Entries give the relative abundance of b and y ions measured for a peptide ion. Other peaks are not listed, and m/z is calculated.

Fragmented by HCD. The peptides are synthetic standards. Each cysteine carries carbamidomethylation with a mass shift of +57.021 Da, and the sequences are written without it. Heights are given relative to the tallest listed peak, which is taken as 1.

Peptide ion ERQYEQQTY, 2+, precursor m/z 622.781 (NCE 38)
182.08 0.64 y1+
283.13 0.32 y2+
286.15 0.18 b2+
353.66 0.05 b5++
414.21 0.20 b3+
417.69 0.06 b6++
577.27 0.36 b4+
706.32 1.00 b5+
834.37 0.68 b6+
962.43 0.39 b7+
1063.48 0.04 b8+

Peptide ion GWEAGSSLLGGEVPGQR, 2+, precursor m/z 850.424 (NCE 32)
175.12 0.13 y1+
244.11 0.50 b2+
303.18 0.02 y2+
360.20 0.03 y3+
373.15 0.18 b3+
444.19 0.08 b4+
457.25 0.91 y4+
501.21 0.06 b5+
556.32 0.23 y5+
588.24 0.03 b6+
675.27 0.03 b7+
685.36 0.04 y6+
742.38 0.18 y7+
788.36 0.04 b8+
799.41 1.00 y8+
901.44 0.02 b9+
912.49 0.75 y9+
958.46 0.02 b10+
1025.57 0.25 y10+
1112.61 0.26 y11+
1144.53 0.02 b12+
1199.64 0.18 y12+
1256.66 0.35 y13+
1327.70 0.24 y14+
1456.74 0.08 y15+

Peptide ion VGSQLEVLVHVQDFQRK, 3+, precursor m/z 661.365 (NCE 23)
147.11 0.05 y1+
157.10 0.13 b2+
244.13 0.06 b3+
372.19 0.13 b4+
460.75 0.03 y7++
485.27 0.12 b5+
529.28 0.07 y8++
531.80 0.03 b10++
578.34 0.05 y4+
578.81 0.11 y9++
614.31 0.05 b6+
635.36 0.20 y10++
684.89 0.34 y11++
693.37 0.03 y5+
702.88 0.02 b13++
713.38 0.03 b7+
749.41 1.00 y12++
805.95 0.88 y13++
821.43 0.08 y6+
826.47 0.03 b8+
869.98 0.18 y14++
913.50 0.26 y15++
942.01 0.59 y16++
1057.55 0.02 y8+

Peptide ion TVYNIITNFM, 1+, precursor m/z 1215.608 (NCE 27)
201.12 0.13 b2+
297.13 0.08 y2+
364.19 0.08 b3+
411.17 0.04 y3+
478.23 0.60 b4+
512.22 0.05 y4+
591.31 1.00 b5+
625.30 0.08 y5+
704.40 0.32 b6+
805.45 0.10 b7+
919.49 0.06 b8+
1066.56 0.32 b9+

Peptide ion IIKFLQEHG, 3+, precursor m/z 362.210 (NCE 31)
213.10 0.71 y2+
227.18 0.05 b2+
342.14 0.27 y3+
429.73 0.49 y7++
470.20 0.16 y4+
486.27 0.10 y8++
502.34 0.05 b4+
583.28 0.40 y5+
730.35 1.00 y6+
858.45 0.11 y7+

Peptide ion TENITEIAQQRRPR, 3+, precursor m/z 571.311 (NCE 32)
175.12 0.03 y1+
231.10 0.29 b2+
272.17 0.04 y2+
345.14 0.17 b3+
456.27 0.04 y7++
458.22 0.02 b4+
512.81 0.11 y8++
577.33 0.19 y9++
627.85 0.90 y10++
684.40 0.31 y11++
741.42 1.00 y12++
805.94 0.10 y13++